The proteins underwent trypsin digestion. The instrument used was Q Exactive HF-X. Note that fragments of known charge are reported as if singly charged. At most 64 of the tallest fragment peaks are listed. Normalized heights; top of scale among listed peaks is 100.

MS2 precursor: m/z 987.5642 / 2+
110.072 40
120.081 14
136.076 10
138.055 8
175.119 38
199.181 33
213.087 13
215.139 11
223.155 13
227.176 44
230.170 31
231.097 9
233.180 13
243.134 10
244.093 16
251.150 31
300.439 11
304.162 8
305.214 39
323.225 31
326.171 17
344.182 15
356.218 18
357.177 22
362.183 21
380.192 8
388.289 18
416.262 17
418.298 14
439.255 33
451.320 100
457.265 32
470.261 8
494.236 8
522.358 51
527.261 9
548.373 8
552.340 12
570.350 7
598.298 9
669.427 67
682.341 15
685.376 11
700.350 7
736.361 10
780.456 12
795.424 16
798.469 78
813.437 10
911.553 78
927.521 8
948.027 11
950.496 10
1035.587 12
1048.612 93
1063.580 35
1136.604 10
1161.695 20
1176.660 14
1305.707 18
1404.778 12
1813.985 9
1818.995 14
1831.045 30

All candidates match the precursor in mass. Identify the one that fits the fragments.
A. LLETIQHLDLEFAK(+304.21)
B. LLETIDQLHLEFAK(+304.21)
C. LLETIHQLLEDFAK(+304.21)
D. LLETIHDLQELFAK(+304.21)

Answer: B
Ion types: b and y; matched: 13 for A, 17 for B, 9 for C and 11 for D.

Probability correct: 99%
Assignments:
451.320,y1
522.358,y2
669.427,y3
798.469,y4
911.553,y5
1048.612,y6
1161.695,y7
1404.778,y9
227.176,b2
356.218,b3
457.265,b4
570.350,b5
685.376,b6
813.437,b7
1063.580,b9
1176.660,b10
1305.707,b11
780.456,y4-H2O
439.255,b4-H2O
552.340,b5-H2O
795.424,b7-H2O
199.181,a2
1035.587,a9
213.087,internal ET-H2O
215.139,internal TI
223.155,internal LH-CO
231.097,internal ET
243.134,internal LE
244.093,internal DQ
251.150,internal LH
326.171,internal LET-H2O
344.182,internal LET
357.177,internal IDQ
362.183,internal HLE-H2O
380.192,internal HLE
470.261,internal IDQL
494.236,internal DQLH
527.261,internal HLEF
110.072,imm H
120.081,imm F
305.214,intact tag